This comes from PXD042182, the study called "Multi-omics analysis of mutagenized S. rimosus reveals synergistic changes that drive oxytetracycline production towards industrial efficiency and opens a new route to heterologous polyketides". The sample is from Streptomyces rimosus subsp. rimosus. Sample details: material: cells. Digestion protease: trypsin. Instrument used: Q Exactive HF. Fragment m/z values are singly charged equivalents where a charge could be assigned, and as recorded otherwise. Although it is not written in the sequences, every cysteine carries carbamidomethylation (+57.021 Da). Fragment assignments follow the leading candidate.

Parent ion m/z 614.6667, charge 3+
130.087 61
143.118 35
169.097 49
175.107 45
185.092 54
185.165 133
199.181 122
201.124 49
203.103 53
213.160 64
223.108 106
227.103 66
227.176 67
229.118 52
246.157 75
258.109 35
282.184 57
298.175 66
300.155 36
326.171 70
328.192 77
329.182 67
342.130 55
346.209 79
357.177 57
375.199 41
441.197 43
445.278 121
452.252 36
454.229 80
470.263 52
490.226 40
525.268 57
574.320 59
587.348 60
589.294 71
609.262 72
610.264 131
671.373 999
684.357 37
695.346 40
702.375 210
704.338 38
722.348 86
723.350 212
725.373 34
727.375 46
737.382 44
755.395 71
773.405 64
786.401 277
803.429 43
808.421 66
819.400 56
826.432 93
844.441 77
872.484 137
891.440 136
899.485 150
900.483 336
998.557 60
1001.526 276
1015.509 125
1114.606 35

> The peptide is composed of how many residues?
A total of 18 residues.

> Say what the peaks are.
{"346.209": "y3+ +QAK", "445.278": "y4+ +V", "574.320": "y5+ +E", "671.373": "y6+ +P", "786.401": "y7+ +D", "899.485": "y8+ +L", "998.557": "y9+ +V", "203.103": "b2+ +TT", "702.375": "b7+", "773.405": "b8+ +A", "844.441": "b9+ +A", "130.087": "y1-NH3+", "201.124": "y2-NH3+", "329.182": "y3-NH3+", "185.092": "b2-H2O+", "298.175": "b3-H2O+", "470.263": "b5-H2O+", "684.357": "b7-H2O+", "755.395": "b8-H2O+", "826.432": "b9-H2O+", "175.107": "a2+", "185.165": "VL-CO internal", "213.160": "VL internal", "227.103": "PE internal", "229.118": "LD internal", "258.109": "DAA internal", "326.171": "LDP internal", "342.130": "DPE internal", "357.177": "EVQ internal", "441.197": "DPEV internal", "454.229": "PEVQ internal", "525.268": "PEVQA internal"}

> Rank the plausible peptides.
TTLTAVDAAVLDPEVQAK (0.99)

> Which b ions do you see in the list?
b2, b7, b8 and b9.

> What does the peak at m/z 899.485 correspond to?
The ion y8+ accounts for m/z 899.485: the last 8 residues (LDPEVQAK), charge 1+.